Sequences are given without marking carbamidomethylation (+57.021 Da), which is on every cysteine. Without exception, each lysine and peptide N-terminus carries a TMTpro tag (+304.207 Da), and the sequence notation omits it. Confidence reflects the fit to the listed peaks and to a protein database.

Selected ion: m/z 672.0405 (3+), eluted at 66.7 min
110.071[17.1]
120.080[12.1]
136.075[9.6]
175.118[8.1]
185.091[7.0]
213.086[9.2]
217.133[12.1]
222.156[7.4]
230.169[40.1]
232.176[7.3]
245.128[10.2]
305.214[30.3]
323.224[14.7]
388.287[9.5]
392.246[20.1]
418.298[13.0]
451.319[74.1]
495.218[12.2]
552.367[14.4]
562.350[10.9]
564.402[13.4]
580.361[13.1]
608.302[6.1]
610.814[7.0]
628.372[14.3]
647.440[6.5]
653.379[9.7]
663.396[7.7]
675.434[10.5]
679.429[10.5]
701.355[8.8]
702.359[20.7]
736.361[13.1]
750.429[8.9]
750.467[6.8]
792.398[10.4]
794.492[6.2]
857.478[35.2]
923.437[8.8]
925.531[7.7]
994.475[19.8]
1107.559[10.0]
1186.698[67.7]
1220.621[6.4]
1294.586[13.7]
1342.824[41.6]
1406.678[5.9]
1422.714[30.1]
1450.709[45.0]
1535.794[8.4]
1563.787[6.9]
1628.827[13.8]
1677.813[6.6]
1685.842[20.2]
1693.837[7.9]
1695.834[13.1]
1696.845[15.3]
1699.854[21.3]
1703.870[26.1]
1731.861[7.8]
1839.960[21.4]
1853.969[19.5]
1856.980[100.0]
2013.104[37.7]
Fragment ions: 451.319 -> y1 +K | 564.402 -> y2 +I | 794.492 -> y4 +TE | 392.246 -> b1 +S | 857.478 -> b5 | 1220.621 -> b8 +SFE | 610.814 -> b8(2+) | 1450.709 -> b10 +TE | 1563.787 -> b11 +I | 675.434 -> y3-H2O | 628.372 -> b3-NH3 | 1422.714 -> a10 | 1535.794 -> a11 | 120.080 -> immonium F | 305.214 -> cleaved tag
Top candidate: SPRPDSFETEIK
Certainty: 90%
Also possible: nothing close
Modifications: only the fixed ones
Theoretical neutral mass: 2013.1028 Da
Share of listed intensity explained: 28%
Backbone bonds with an ion: 5 of 11
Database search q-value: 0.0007
From protein: Rab3 GTPase-activating protein non-catalytic subunit (Rab3gap2, Q8BMG7)
Organism: Mus musculus
Observed mass: 2013.100 Da
Stretches of unproven order: P2-D5, S6-E8, T9-E10

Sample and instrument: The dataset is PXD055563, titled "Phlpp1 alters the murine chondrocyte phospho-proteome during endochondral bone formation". Source species: Mus musculus. Proteolytic enzyme: trypsin. MS instrument: Orbitrap Fusion Lumos.